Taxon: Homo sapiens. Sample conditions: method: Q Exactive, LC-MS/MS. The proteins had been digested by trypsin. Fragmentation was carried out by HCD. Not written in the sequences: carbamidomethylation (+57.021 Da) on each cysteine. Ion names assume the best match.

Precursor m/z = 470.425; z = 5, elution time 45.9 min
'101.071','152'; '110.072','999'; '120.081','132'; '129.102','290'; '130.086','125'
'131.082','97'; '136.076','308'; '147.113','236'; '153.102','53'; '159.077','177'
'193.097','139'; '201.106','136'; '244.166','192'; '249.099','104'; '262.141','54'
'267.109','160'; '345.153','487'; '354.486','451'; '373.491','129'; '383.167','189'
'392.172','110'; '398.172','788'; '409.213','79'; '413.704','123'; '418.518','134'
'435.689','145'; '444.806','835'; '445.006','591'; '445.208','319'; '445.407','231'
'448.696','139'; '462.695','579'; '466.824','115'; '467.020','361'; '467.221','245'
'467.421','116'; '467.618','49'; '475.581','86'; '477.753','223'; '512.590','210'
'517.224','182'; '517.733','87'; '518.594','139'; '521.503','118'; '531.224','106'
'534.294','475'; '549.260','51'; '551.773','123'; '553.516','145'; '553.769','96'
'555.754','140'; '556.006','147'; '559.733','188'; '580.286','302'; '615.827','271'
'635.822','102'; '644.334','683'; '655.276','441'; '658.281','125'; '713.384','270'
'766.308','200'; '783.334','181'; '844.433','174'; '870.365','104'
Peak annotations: 147.113 = y1 +K; 477.753 = y7^2+; 534.294 = y8^2+ +I; 615.827 = y9^2+ +Y; 644.334 = y10^2+ +G; 475.581 = y11^3+ +H; 518.594 = y12^3+ +E; 267.109 = b2 +HE; 398.172 = b6^2+; 462.695 = b7^2+ +E; 531.224 = b8^2+ +H; 354.486 = b8^3+; 559.733 = b9^2+ +G; 373.491 = b9^3+; 129.102 = y1-18; 130.086 = y1-17; 635.822 = y10-17^2+; 249.099 = b2-18; 466.824 = p-18^5+; 467.020 = p-17^5+; 101.071 = imm Q; 110.072 = imm H; 120.081 = imm F; 136.076 = imm Y; 467.221 = p-17^5+ isotope; 467.421 = p-17^5+ 2nd isotope; 467.618 = p-17^5+ 3rd isotope
Leading candidate: HEERQDEHGYISRCFTRK (probable, 90%)
Elemental formula: C98H150N34O32S
Matched intensity: 51%
Taxon: Homo sapiens
Residues whose order the peaks leave open: H1-E2, E3-D6, S12-R17